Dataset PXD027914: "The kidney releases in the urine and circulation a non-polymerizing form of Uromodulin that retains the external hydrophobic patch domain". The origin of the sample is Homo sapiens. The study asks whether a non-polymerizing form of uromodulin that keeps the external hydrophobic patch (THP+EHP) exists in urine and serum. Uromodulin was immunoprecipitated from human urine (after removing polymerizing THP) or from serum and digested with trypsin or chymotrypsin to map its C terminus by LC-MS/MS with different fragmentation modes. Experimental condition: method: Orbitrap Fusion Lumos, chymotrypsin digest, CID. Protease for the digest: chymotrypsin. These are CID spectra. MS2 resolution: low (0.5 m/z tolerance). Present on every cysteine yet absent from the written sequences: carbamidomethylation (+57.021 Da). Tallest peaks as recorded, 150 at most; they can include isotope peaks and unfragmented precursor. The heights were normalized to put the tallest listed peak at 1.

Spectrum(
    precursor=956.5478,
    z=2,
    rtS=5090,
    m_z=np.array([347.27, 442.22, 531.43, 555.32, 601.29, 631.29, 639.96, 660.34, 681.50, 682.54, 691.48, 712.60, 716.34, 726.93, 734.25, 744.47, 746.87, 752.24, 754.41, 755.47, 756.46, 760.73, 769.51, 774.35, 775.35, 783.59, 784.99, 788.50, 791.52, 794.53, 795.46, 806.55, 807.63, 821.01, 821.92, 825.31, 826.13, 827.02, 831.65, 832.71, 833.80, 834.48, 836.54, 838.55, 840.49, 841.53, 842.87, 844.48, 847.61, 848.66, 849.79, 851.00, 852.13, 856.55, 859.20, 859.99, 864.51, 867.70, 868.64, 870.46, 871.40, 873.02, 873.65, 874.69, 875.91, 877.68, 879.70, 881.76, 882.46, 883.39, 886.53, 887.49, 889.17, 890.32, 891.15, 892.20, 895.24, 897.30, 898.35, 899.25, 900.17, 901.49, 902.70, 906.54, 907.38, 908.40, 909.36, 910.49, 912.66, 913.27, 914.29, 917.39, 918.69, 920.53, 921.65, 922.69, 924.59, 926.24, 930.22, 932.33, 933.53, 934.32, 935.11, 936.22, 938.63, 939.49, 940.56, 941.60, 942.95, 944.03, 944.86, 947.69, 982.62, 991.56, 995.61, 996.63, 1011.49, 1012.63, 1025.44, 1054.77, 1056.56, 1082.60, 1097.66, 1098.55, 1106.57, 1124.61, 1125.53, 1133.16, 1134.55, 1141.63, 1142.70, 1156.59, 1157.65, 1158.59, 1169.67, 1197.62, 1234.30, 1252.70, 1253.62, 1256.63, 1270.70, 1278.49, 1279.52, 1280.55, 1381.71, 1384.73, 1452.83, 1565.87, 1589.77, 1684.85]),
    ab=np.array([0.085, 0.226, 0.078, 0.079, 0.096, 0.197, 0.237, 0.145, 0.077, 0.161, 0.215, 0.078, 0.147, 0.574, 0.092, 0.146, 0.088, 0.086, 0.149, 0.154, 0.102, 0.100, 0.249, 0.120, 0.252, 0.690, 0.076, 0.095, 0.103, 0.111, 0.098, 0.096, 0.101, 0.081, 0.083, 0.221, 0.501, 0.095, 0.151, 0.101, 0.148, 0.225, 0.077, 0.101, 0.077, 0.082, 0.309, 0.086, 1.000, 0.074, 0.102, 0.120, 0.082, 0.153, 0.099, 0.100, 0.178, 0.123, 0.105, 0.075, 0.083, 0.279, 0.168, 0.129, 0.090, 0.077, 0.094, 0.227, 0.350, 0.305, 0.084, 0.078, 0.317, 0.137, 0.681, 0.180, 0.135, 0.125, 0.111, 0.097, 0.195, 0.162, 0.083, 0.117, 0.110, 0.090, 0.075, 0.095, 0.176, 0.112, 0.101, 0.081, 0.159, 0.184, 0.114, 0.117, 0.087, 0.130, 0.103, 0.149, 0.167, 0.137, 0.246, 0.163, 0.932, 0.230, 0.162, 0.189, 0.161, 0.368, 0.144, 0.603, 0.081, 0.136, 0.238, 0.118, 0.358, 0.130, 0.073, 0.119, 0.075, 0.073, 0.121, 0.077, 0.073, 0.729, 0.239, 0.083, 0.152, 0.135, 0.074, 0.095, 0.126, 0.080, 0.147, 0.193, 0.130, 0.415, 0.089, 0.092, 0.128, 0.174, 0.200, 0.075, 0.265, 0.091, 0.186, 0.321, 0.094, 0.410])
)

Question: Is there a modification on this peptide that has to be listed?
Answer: No, none to report.

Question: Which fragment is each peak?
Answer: 347.27 is y3 +KSL, 531.43 is y5 +AI, 660.34 is y6 +E, 788.50 is y7 +K, 901.49 is y8 +L, 821.01 is y14^2, 754.41 is b7, 882.46 is b8 +Q, 1011.49 is b9 +E, 1124.61 is b10 +L, 1252.70 is b11 +K, 1381.71 is b12 +E, 1452.83 is b13 +A, 726.93 is b13^2, 1565.87 is b14 +I, 783.59 is b14^2, 847.61 is b15^2 +K, 891.15 is b16^2 +S, 1141.63 is y10-NH3, 1106.57 is b10-H2O, 864.51 is y15^2 or b8-H2O, 947.69 is p-H2O^2, 1125.53 is b10 isotope, 1142.70 is y10-NH3 isotope, 1253.62 is b11 isotope

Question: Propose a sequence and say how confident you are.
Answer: SPSIRNVQELKEAIKSL
Probability correct: 99%
Other candidates: -

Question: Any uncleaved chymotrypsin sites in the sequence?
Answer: 1 missed: after L10.

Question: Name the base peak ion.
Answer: The peak at m/z 847.61 comes from b15^2, that is, the first 15 residues (SPSIRNVQELKEAIK), charge 2+.

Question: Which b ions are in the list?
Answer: b7, b8, b9, b10, b11, b12, b13, b14, b15 and b16.

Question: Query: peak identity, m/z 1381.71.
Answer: The identity of the m/z 1381.71 peak is b12: the first 12 residues (SPSIRNVQELKE), charge 1+.